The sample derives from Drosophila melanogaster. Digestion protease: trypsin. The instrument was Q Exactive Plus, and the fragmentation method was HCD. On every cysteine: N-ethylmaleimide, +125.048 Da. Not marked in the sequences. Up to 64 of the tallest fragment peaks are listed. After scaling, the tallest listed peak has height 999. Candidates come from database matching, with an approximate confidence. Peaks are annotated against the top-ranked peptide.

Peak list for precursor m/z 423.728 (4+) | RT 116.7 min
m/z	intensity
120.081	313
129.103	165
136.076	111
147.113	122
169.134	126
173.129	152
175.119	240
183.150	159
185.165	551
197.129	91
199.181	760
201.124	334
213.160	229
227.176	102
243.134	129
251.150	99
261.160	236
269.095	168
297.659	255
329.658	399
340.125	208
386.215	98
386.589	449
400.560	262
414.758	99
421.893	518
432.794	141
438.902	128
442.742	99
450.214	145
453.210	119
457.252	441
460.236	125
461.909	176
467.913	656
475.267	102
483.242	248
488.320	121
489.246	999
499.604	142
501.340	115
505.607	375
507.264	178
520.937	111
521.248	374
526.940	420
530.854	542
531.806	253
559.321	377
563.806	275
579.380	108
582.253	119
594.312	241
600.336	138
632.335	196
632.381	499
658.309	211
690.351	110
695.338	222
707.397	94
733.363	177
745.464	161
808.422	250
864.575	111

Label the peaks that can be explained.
{"175.12": "y1 +R", "450.21": "y3 +QM[Oxidation]", "521.25": "y4 +A", "658.31": "y5 +H", "329.66": "y5++", "442.74": "y7++ +LL", "507.26": "y8++ +E", "563.81": "y9++ +L", "632.34": "y10++ +H", "421.89": "y10+++", "460.24": "y11+++ +D", "733.36": "y12++ +S", "489.25": "y12+++", "526.94": "y13+++ +L", "227.18": "b2 +LL", "808.42": "b7", "386.22": "y3-CH4SO", "457.25": "y4-CH4SO", "594.31": "y5-CH4SO", "297.66": "y5-CH4SO++", "707.40": "y6-CH4SO", "475.27": "y8-CH4SO++", "531.81": "y9-CH4SO++", "600.34": "y10-CH4SO++", "199.18": "a2", "340.13": "int SDH", "453.21": "int LSDH"}

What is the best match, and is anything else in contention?
LLSDHLELLHAQM[Oxidation]R
Est. probability: 99%
Could also be: none in contention

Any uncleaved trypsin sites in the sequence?
Missed sites: 0.

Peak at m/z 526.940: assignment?
mz=526.940; ion=y13+++; description=the last 13 residues (LSDHLELLHAQMR), charge 3+